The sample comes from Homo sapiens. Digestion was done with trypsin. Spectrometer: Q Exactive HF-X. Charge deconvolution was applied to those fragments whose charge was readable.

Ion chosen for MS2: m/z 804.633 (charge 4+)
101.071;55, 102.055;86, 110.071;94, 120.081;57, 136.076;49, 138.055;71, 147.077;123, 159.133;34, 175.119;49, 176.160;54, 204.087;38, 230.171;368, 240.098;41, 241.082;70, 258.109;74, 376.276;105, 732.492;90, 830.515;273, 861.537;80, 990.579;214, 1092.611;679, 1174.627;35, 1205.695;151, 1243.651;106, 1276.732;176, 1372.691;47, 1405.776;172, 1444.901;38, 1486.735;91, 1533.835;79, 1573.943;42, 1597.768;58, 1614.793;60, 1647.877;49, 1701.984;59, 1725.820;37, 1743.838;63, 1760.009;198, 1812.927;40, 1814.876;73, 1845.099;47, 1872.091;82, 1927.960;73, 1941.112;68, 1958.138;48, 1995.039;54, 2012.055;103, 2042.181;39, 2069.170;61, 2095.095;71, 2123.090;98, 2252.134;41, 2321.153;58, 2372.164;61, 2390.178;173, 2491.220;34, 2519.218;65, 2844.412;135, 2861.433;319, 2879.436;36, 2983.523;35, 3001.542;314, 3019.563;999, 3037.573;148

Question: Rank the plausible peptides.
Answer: [TMT6plex]-QK[TMT6plex]DFDIAEQNES[Phospho]S[Phospho]DEESLRK[TMT6plex]
Confidence: 0.99

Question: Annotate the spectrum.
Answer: 101.07: Imm-Q | 102.06: Imm-E | 120.08: Imm-F | 230.17: tag ion | 376.28: y1 | 732.49: y4 | 830.52: b3 | 861.54: y5 | 990.58: y6 | 1092.61: b5 | 1174.63: y8-98 | 1205.70: b6 | 1276.73: b7 | 1405.78: b8 | 1533.84: b9 | 1647.88: b10

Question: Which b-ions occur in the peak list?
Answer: b3, b5, b6, b7, b8, b9 and b10.

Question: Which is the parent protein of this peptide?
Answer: DnaJ homolog subfamily C member 1 (DNAJC1, Q96KC8), residues 468 to 487.

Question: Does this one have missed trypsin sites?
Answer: 2 missed: after K2 and R19.

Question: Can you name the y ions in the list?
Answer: y1, y4, y5 and y6.